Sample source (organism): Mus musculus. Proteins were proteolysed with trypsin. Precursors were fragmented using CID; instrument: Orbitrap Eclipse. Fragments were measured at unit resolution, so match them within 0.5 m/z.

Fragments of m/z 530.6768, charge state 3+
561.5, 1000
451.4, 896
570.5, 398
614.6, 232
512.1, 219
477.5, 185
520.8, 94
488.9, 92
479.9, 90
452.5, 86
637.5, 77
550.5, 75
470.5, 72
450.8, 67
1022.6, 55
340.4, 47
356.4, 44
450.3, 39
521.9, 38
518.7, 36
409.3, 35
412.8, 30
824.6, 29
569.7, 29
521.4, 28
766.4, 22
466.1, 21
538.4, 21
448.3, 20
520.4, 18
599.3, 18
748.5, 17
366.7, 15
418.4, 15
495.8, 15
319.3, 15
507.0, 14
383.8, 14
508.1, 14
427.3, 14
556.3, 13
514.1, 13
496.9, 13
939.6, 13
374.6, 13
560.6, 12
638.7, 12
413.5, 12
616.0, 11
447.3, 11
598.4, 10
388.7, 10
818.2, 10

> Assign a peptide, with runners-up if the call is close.
(+304.21)-LPVPLESVK(+304.21)
ID confidence: 99%

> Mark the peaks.
451.4 [y1], 550.5 [y2], 637.5 [y3], 766.4 [y4], 488.9 [y6^2], 538.4 [y7^2], 614.6 [b3], 356.4 [b4^2], 824.6 [b5], 412.8 [b5^2], 477.5 [b6^2], 520.8 [b7^2], 570.5 [b8^2], 479.9 [y6-H2O^2], 1022.6 [b7-H2O], 512.1 [b7-H2O^2], 561.5 [b8-H2O^2], 452.5 [y1+i]

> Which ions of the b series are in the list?
b3, b4, b5, b6, b7 and b8.

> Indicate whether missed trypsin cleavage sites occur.
Count: 0.